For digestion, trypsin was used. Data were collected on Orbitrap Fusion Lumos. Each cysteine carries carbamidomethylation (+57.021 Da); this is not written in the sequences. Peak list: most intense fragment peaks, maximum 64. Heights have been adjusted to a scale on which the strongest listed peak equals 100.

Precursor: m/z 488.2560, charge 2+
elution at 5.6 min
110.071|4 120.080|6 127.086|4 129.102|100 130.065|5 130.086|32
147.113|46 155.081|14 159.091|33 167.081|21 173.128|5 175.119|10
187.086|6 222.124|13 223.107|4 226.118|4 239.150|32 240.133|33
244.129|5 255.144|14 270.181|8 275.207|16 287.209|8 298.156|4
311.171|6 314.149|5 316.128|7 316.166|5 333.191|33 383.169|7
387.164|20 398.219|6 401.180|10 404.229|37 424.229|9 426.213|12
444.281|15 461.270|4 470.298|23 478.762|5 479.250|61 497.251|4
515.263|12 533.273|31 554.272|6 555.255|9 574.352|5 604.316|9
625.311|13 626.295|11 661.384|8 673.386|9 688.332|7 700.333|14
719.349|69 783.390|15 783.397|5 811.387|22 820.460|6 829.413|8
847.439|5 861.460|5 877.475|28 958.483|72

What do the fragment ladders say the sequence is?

Neutral precursor mass: 974.497 Da, from m/z 488.2560 at charge 2+.

y series, reading in from the C-terminus, initial value water plus a proton (19.018):
y1 147.113: +128.095 = K
y2 333.191: +186.078 = W
y3 404.229: +71.038 = A
y4 533.273: +129.044 = E
y5 719.349: +186.076 = W
y6 847.439: +128.090 = K
Between the last y ion and the whole peptide (MH+): 128.07 = Q

Result: QKWEAWK, 974.497 Da (calculated).

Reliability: secure, 99%
Fragment assignments: y1-H2O 129.102; y5 719.349; precursor-H2O(2+) 479.250; y1 147.113; y3 404.229; b2-NH3 240.133; immonium W 159.091; y2 333.191; y1-NH3 130.086; b2-H2O 239.150; y4 533.273; b6-H2O 811.387; int WEA 387.164; b5-H2O 625.311; y4-H2O 515.263; b3-NH3 426.213; b5-NH3 626.295; b4-NH3 555.255; y6(2+) 424.229; b6 829.413; int WE 316.128; b4-H2O 554.272; y6 847.439; y2-NH3 316.166